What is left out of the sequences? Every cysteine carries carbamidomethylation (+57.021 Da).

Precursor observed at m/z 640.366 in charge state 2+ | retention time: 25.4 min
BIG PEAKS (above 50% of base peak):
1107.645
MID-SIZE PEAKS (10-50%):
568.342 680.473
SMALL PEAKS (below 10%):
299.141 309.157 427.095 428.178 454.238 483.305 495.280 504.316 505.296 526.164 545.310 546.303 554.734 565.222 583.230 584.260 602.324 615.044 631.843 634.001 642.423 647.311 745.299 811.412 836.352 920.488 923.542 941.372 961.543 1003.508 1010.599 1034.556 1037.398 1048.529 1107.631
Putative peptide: TAPSNEPIPIIK
Reliability: 0.90
Molecular formula: C58H98N14O18; Monoisotopic mass: 1278.7184 Da; Bonds covered: 4 of 11; Stretches of unproven order: T1-A2, N5-E6, P7-K12
Peak labels:
| m/z | ion |
|---|---|
| 428.178 | internal PSNE |
| 545.310 | y10-H2O++ |
| 583.230 | b6-NH3 |
| 631.843 | p-NH3++ |
| 680.473 | y6 |
| 923.542 | y8 |
| 1003.508 | b10-NH3 |
| 1010.599 | y9 |
| 1107.645 | y10 |

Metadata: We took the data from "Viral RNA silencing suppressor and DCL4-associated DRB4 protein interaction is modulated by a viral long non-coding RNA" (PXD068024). Sample species: Nicotiana benthamiana. Sample conditions: material: leaf; treatment: TurboID-EYFP-p14 (bait); extract: streptavidin enrichment of biotinylated proteins; dose: 200 µM biotin; time: 40 h post-infiltration plus 6 h biotin; method: timsTOF Pro 2, DDA. The protein sample was treated with trypsin for digestion.